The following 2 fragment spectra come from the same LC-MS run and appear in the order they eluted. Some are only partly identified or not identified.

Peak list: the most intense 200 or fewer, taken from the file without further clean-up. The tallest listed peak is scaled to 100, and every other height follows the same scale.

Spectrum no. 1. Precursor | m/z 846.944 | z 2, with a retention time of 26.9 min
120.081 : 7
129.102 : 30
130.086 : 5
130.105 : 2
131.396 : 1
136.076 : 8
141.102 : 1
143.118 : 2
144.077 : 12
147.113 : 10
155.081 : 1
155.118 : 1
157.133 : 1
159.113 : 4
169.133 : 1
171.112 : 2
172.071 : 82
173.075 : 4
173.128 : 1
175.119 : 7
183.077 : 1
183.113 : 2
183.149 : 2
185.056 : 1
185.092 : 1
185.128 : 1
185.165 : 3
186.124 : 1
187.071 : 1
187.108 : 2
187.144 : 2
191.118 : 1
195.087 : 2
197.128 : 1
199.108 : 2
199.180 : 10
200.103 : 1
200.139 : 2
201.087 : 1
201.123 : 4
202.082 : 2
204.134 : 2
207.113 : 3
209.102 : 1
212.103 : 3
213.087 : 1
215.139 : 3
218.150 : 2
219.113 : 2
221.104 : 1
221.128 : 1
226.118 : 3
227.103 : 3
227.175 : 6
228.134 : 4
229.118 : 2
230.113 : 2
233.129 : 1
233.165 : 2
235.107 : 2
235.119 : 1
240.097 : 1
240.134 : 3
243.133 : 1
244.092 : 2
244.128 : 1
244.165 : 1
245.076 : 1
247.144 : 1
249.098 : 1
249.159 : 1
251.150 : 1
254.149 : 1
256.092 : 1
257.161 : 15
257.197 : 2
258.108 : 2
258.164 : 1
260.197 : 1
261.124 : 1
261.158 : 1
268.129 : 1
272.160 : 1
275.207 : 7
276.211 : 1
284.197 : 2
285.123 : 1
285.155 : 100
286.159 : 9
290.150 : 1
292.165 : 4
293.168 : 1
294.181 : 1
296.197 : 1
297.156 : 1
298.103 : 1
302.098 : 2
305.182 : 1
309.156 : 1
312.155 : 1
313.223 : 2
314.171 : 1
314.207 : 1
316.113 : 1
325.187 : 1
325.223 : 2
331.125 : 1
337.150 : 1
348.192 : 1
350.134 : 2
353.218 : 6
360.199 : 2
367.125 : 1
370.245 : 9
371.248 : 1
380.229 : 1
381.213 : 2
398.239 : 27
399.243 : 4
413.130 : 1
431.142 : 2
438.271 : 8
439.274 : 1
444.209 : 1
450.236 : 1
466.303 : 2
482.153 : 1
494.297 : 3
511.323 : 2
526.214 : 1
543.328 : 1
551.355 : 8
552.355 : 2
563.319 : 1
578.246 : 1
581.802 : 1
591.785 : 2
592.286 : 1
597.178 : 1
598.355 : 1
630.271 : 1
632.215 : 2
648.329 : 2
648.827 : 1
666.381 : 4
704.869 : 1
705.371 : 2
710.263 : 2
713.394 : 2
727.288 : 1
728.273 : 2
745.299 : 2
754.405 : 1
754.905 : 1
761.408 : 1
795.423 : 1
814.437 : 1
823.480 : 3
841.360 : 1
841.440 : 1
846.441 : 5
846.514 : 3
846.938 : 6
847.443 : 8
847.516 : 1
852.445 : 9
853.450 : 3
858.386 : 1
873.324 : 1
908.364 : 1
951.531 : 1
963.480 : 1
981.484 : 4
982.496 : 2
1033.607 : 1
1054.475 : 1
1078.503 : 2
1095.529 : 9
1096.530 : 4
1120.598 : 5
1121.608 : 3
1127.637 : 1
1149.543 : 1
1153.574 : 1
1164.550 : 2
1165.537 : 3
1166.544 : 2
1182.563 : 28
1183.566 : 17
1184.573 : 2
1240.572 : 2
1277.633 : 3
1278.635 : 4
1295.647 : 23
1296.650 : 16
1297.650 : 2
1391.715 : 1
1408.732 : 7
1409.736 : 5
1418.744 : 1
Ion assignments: 147.11 [y1]; 275.21 [y2]; 438.27 [y3]; 551.36 [y4]; 666.38 [y5]; 795.42 [y6]; 852.45 [y7]; 981.48 [y8]; 1095.53 [y9]; 1182.56 [y10]; 591.79 [y10(2+)]; 1295.65 [y11]; 648.33 [y11(2+)]; 1408.73 [y12]; 704.87 [y12(2+)]; 761.41 [y13(2+)]; 172.07 [b2]; 285.16 [b3]; 398.24 [b4]; 511.32 [b5]; 598.36 [b6]; 841.44 [b8]; 129.10 [y1-H2O]; 130.09 [y1-NH3]; 257.20 [y2-H2O]; 963.48 [y8-H2O]; 1078.50 [y9-NH3]; 1164.55 [y10-H2O]; 1165.54 [y10-NH3]; 1277.63 [y11-H2O]; 1391.72 [y12-NH3]; 380.23 [b4-H2O]; 144.08 [a2]; 257.16 [a3]; 370.25 [a4]; 846.94 [precursor(2+)]; 143.12 [int. GL-CO]; 171.11 [int. GL]; 173.13 [int. LS-CO]; 183.11 [int. LS-H2O]; 187.07 [int. EG]; 199.18 [int. LI-CO]; 201.12 [int. LS]; 202.08 [int. SN]; 227.18 [int. LI]; 229.12 [int. DL]; 244.09 [int. NE]; 245.08 [int. ED]; 284.20 [int. GLI]; 292.17 [int. YK]; 296.20 [int. ILS-H2O]; 298.10 [int. EGE-H2O]; 302.10 [int. GED]; 314.21 [int. ILS]; 316.11 [int. EGE]; 331.13 [int. SNE]; 431.14 [int. EGED]; 444.21 [int. LSNE]; 136.08 [Y immonium]; 130.11 [y1-H2O 13C]; 173.08 [b2 13C]; 258.16 [a3 13C]; 276.21 [y2 13C]; 286.16 [b3 13C]; 293.17 [int. YK 13C]; 371.25 [a4 13C]; 399.24 [b4 13C]; 439.27 [y3 13C]; 552.36 [y4 13C]; 592.29 [y10(2+) 13C]; 648.83 [y11(2+) 13C]; 705.37 [y12(2+) 13C]; 847.44 [precursor(2+) 13C]; 853.45 [y7 13C]; 982.50 [y8 13C]; 1096.53 [y9 13C]; 1166.54 [y10-NH3 13C]; 1183.57 [y10 13C]; 1184.57 [y10 13C2]; 1278.64 [y11-H2O 13C]; 1296.65 [y11 13C]; 1297.65 [y11 13C2]; 1409.74 [y12 13C]
Sequence: (cam)-GGLILSNEGEDLYKK
Estimated confidence: 70%
Alternative assignments: something else (30%)

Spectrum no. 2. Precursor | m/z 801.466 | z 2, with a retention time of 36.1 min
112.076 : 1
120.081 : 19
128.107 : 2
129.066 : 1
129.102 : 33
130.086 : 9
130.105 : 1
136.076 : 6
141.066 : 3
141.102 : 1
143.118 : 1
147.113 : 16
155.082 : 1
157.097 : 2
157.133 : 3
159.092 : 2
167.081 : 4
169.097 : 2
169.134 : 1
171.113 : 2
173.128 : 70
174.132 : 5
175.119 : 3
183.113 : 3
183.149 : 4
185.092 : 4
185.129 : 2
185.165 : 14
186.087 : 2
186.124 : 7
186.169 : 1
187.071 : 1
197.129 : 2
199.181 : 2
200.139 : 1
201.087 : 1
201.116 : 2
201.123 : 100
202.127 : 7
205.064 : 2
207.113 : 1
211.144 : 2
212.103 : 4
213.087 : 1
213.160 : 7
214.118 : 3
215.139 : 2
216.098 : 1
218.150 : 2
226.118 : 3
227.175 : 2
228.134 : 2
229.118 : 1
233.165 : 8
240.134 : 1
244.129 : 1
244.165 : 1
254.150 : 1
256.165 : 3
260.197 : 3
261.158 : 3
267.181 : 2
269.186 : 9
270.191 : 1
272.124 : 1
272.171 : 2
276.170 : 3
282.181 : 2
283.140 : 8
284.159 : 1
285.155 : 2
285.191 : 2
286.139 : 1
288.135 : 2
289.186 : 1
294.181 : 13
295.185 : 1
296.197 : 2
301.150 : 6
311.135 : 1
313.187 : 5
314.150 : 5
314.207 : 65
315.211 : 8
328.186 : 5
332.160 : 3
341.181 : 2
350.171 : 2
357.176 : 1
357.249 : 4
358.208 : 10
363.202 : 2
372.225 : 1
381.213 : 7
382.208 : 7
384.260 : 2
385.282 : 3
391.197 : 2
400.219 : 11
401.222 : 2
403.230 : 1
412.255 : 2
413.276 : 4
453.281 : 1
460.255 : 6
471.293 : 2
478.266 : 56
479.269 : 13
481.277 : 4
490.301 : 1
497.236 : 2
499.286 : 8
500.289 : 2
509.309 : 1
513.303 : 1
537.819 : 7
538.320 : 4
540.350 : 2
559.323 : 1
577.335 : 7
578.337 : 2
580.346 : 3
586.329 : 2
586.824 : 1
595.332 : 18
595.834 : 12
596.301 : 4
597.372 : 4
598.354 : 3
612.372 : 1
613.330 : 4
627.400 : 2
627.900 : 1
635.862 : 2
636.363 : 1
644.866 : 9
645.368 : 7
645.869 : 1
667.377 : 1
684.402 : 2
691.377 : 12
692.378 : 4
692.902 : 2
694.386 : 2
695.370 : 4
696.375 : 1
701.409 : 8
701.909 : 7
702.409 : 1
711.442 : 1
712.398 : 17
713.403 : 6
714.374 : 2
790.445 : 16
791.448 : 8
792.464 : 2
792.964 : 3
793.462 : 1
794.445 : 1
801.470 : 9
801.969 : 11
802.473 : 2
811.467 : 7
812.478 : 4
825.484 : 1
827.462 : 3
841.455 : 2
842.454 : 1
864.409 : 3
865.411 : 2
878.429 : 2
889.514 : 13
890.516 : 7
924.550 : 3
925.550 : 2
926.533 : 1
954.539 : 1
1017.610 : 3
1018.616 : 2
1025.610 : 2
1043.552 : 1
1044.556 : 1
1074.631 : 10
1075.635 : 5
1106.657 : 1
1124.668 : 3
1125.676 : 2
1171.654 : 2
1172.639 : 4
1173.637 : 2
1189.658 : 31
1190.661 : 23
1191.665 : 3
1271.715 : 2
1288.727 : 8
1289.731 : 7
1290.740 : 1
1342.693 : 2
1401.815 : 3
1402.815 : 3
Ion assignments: 147.11 [y1]; 294.18 [y2]; 381.21 [y3]; 478.27 [y4]; 577.34 [y5]; 691.38 [y6]; 790.45 [y7]; 889.51 [y8]; 1017.61 [y9]; 509.31 [y9(2+)]; 1074.63 [y10]; 537.82 [y10(2+)]; 1189.66 [y11]; 595.33 [y11(2+)]; 1288.73 [y12]; 644.87 [y12(2+)]; 1401.82 [y13]; 701.41 [y13(2+)]; 201.12 [b2]; 314.21 [b3]; 413.28 [b4]; 513.30 [b10(2+)]; 1124.67 [b11]; 129.10 [y1-H2O]; 130.09 [y1-NH3]; 276.17 [y2-H2O]; 363.20 [y3-H2O]; 460.26 [y4-H2O]; 559.32 [y5-H2O]; 1171.65 [y11-H2O]; 1172.64 [y11-NH3]; 586.33 [y11-H2O(2+)]; 635.86 [y12-H2O(2+)]; 692.90 [y13-NH3(2+)]; 183.11 [b2-H2O]; 296.20 [b3-H2O]; 1106.66 [b11-H2O]; 173.13 [a2]; 385.28 [a4]; 792.46 [precursor-H2O(2+)]; 801.47 [precursor(2+)]; 157.10 [int. PS-CO]; 167.08 [int. PS-H2O]; 169.13 [int. VP-CO]; 185.09 [int. PS]; 185.17 [int. LV-CO]; 186.12 [int. GK]; 197.13 [int. VP]; 199.18 [int. IL-CO]; 213.16 [int. LV]; 214.12 [int. VN]; 227.18 [int. IL]; 272.12 [int. VN(deam)G]; 284.16 [int. VPS]; 285.19 [int. GKV]; 301.15 [int. N(deam)GK]; 313.19 [int. VVN]; 314.15 [int. PSF-H2O]; 328.19 [int. LVN(deam)]; 332.16 [int. PSF]; 384.26 [int. GKVV]; 400.22 [int. VN(deam)GK]; 412.26 [int. VVNV]; 120.08 [F immonium]; 130.11 [y1-H2O 13C]; 174.13 [a2 13C]; 186.17 [int. LV-CO 13C]; 202.13 [b2 13C]; 295.19 [y2 13C]; 315.21 [b3 13C]; 401.22 [int. VN(deam)GK 13C]; 479.27 [y4 13C]; 538.32 [y10(2+) 13C]; 578.34 [y5 13C]; 595.83 [y11(2+) 13C]; 636.36 [y12-H2O(2+) 13C]; 645.37 [y12(2+) 13C]; 645.87 [y12(2+) 13C2]; 692.38 [y6 13C]; 701.91 [y13(2+) 13C]; 702.41 [y13(2+) 13C2]; 791.45 [y7 13C]; 792.96 [precursor-H2O(2+) 13C]; 793.46 [precursor-H2O(2+) 13C2]; 801.97 [precursor(2+) 13C]; 802.47 [precursor(2+) 13C2]; 890.52 [y8 13C]; 1018.62 [y9 13C]; 1075.64 [y10 13C]; 1125.68 [b11 13C]; 1173.64 [y11-NH3 13C]; 1190.66 [y11 13C]; 1191.67 [y11 13C2]; 1289.73 [y12 13C]; 1290.74 [y12 13C2]; 1402.82 [y13 13C]
Sequence: SILVN(deam)GKVVNVPSFK
Estimated confidence: 99%
Alternative assignments: -

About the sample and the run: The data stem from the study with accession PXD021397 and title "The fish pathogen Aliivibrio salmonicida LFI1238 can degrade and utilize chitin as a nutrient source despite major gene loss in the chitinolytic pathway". Sample from Aliivibrio salmonicida LFI1238. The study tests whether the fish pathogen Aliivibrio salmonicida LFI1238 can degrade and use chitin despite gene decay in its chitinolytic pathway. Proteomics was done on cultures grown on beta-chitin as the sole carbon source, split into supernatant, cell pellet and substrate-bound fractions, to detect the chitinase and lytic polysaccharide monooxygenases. Sample details: strain: LFI1238; medium: minimal medium with 1% beta-chitin as sole carbon source; time: mid-exponential phase. The proteins underwent trypsin digestion. MS/MS on Q Exactive, fragmentation by HCD.